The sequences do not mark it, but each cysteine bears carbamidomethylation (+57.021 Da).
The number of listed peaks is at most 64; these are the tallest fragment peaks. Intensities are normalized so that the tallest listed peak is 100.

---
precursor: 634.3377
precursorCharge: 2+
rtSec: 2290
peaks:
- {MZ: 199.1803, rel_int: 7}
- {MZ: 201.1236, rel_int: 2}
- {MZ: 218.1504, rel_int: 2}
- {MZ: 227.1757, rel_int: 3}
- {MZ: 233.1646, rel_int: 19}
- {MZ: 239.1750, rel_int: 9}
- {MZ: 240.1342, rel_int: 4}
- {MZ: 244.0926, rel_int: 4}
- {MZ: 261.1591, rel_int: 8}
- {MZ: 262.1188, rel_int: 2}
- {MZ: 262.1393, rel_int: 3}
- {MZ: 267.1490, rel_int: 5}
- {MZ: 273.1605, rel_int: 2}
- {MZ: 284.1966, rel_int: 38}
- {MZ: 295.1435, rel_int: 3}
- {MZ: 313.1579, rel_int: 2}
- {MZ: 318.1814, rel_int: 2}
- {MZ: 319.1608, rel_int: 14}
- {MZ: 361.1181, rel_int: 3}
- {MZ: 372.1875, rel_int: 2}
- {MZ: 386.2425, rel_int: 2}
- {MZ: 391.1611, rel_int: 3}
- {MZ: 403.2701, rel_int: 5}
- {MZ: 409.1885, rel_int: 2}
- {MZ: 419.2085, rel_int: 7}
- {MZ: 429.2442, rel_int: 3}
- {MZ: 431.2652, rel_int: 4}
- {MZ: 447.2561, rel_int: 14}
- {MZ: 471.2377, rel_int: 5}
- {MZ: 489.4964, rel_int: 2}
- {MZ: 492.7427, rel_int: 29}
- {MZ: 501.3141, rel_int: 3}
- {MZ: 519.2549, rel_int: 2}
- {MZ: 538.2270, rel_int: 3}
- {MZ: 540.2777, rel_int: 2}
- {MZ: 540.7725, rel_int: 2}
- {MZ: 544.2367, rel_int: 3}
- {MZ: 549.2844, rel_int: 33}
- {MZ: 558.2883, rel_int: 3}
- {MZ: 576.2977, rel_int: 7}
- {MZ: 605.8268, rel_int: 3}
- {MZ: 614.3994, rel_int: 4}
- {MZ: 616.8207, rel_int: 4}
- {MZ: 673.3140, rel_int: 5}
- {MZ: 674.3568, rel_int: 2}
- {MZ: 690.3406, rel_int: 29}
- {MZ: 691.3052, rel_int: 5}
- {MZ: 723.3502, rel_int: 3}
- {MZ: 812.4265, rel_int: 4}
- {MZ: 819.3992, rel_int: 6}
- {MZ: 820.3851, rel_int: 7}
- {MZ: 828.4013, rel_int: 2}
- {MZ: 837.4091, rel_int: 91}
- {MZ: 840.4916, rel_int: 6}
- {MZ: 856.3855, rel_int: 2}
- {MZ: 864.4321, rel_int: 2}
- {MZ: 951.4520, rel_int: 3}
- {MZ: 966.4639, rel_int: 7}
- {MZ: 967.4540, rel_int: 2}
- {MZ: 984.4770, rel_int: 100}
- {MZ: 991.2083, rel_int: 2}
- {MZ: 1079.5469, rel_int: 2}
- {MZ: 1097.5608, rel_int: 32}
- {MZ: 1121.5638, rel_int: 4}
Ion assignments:
m/z 262.1393: y2 +DK
m/z 319.1608: y3 +G
m/z 447.2561: y4 +K
m/z 576.2977: y5 +E
m/z 690.3406: y6 +N
m/z 837.4091: y7 +F
m/z 419.2085: y7++
m/z 984.4770: y8 +F
m/z 492.7427: y8++
m/z 1097.5608: y9 +L
m/z 549.2844: y9++
m/z 605.8268: y10++ +L
m/z 284.1966: b3 +GLL
m/z 431.2652: b4 +F
m/z 1121.5638: b10
m/z 429.2442: y4-H2O
m/z 558.2883: y5-H2O
m/z 673.3140: y6-NH3
m/z 819.3992: y7-H2O
m/z 820.3851: y7-NH3
m/z 966.4639: y8-H2O
m/z 967.4540: y8-NH3
m/z 1079.5469: y9-H2O
m/z 540.2777: y9-H2O++
m/z 540.7725: y9-NH3++
m/z 403.2701: a4
m/z 199.1803: internal LL-CO
m/z 227.1757: internal LL
m/z 233.1646: internal LF-CO
m/z 244.0926: internal NE
m/z 261.1591: internal LF
m/z 262.1188: internal FN
m/z 267.1490: internal FF-CO
m/z 295.1435: internal FF
m/z 372.1875: internal NEK
m/z 391.1611: internal FNE
m/z 409.1885: internal FFN
m/z 519.2549: internal FNEK
m/z 538.2270: internal FFNE
What it could be: {"GLLFFNEKGDK": "99%"}
Mods: none
Formula: C59H90N14O17
Precursor error: +0.0 ppm
Matched intensity: 87%
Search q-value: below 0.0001
Protein match: Meiotic expression up-regulated protein 6 PH domain-containing protein (CTHT_0073550, G0SHV9)

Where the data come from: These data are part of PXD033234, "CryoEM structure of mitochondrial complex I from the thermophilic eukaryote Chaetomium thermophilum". In terms of species, the sample is from Thermochaetoides thermophila. Sample conditions: material: purified mitochondrial complex I. Proteins were proteolysed with trypsin. MS instrument: Orbitrap Fusion Lumos | fragmentation: HCD.